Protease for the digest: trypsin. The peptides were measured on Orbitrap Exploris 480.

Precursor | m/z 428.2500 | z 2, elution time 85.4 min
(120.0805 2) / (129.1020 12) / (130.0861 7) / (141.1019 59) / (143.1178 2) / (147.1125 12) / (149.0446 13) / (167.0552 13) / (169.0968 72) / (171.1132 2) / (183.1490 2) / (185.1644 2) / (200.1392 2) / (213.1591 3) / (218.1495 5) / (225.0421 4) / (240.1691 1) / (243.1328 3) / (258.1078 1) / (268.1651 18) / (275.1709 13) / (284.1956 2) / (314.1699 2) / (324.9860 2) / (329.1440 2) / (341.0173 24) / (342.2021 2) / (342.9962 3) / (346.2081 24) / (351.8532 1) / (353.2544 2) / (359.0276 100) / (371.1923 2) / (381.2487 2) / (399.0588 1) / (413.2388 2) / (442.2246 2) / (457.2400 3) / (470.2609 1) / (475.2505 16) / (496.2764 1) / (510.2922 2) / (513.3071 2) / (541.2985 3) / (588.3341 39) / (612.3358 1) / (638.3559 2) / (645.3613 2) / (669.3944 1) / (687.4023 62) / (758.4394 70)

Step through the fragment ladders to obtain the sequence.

Precursor record: m/z 428.2500 | charge 2+ | neutral mass 854.485 Da.

The y-ion series, read from the C-terminus, with a start of 19.018 (water plus a proton):
y1 147.1125: +128.0947 = K
y2 218.1495: +71.0370 = A
y3 275.1709: +57.0214 = G
y4 346.2081: +71.0372 = A
y5 475.2505: +129.0424 = E
y6 588.3341: +113.0836 = L/I
y7 687.4023: +99.0682 = V
y8 758.4394: +71.0371 = A
Gap from the last y ion to MH+: 97.05 = P

b series (read from the N-terminus; start 1.007, a proton):
b2 169.0968: +168.0895 = a gap consistent with A + P
b3 268.1651: +99.0683 = V
b4 381.2487: +113.0836 = L/I
b5 510.2922: +129.0435 = E
b ion 638.3559: +128.0637 = a gap consistent with Q, or A + G
Last b -> MH+ - H2O (whole peptide): 199.13 = a gap consistent with A + K

With a calculated mass of 854.486 Da, PAVLEAGAK is the matched peptide. The steps do not tell L from I, so the letters chosen there are not shown by the ladders.

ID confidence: high
Explained peaks: 169.0968 is b2; 758.4394 is y8; 687.4023 is y7; 141.1019 is a2; 588.3341 is y6; 346.2081 is y4; 268.1651 is b3; 475.2505 is y5; 275.1709 is y3; 147.1125 is y1; 129.1020 is y1-H2O; 130.0861 is y1-NH3; 218.1495 is y2; 457.2400 is y5-H2O; 243.1328 is internal LE; 213.1591 is internal VL; 314.1699 is internal LEA; 381.2487 is b4; 329.1440 is internal EAGA; 510.2922 is b5; 342.2021 is internal VLE; 413.2388 is internal AVLE; 371.1923 is internal LEAG; 185.1644 is internal VL-CO; 200.1392 is y2-H2O; 143.1178 is internal AV-CO; 353.2544 is a4; 171.1132 is internal AV; 638.3559 is b7; 284.1956 is internal AVL; 258.1078 is internal EAG; 240.1691 is a3; 669.3944 is y7-H2O